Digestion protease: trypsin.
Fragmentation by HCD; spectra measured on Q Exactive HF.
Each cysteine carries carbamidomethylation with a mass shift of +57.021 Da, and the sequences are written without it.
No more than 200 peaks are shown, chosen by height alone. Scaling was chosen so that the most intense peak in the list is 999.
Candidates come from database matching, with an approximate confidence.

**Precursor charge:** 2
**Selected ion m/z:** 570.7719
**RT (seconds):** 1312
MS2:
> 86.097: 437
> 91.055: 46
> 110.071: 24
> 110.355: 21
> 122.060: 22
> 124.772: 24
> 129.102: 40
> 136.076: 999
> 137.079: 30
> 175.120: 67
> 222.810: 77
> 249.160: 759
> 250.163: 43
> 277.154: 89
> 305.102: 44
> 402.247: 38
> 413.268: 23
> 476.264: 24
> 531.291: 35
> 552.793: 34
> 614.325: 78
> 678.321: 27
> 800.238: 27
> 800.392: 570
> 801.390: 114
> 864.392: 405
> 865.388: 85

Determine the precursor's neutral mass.
In daltons, 1139.529, from (m/z − 1.00728) × 2.

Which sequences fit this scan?
YIGEM[+15.9949]ELNR
Match probability: 0.99

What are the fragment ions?
175.12: y1
402.25: y3
531.29: y4
678.32: y5
864.39: y7
277.15: b2
614.33: y5-CH4SO
800.39: y7-CH4SO
249.16: a2
86.10: immonium L/I
136.08: immonium Y
137.08: immonium Y M+1
250.16: a2 M+1
801.39: y7-CH4SO M+1
865.39: y7 M+1

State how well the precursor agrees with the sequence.
m/z (calc) = 570.7713; error = +1.0 ppm.